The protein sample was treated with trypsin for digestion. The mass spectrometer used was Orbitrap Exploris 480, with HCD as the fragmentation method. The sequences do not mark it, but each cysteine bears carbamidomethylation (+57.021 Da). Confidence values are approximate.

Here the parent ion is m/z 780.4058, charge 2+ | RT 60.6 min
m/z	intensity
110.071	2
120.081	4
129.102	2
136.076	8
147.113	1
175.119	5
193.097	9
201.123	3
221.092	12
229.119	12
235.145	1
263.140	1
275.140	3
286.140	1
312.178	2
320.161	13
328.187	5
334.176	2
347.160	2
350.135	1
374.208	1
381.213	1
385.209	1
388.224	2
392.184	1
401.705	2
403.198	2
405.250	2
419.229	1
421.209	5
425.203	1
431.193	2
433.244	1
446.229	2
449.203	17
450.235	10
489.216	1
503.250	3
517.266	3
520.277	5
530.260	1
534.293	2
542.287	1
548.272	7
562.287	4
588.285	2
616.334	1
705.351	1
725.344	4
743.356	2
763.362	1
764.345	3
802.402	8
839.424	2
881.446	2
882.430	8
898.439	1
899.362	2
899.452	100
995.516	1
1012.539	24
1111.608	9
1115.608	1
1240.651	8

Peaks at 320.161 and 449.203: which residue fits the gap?
The gap amounts to 129.042; the matching residue is glutamate (E) at residue mass 129.043.

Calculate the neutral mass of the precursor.
The m/z less the proton mass (1.00728), all multiplied by 2, is 1558.797 Da.

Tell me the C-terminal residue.
Arginine, symbol R.

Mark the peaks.
- 175.119: y1
- 312.178: y2
- 542.287: y4
- 705.351: y5
- 802.402: y6
- 401.705: y6^2
- 899.452: y7
- 450.235: y7^2
- 1012.539: y8
- 1111.608: y9
- 1240.651: y10
- 221.092: b2
- 320.161: b3
- 449.203: b4
- 548.272: b5
- 882.430: y7-NH3
- 995.516: y8-NH3
- 431.193: b4-H2O
- 530.260: b5-H2O
- 193.097: a2
- 421.209: a4
- 520.277: a5
- 201.123: int. VE-CO
- 229.119: int. VE
- 235.145: int. YV-CO
- 263.140: int. YV
- 328.187: int. VEV
- 392.184: int. YVE
- 489.216: int. PPYM
- 588.285: int. PPYMV
- 725.344: int. PPYMVH
- 110.071: immonium H
- 136.076: immonium Y

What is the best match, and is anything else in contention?
  GYVEVLPPYMVHR: 0.99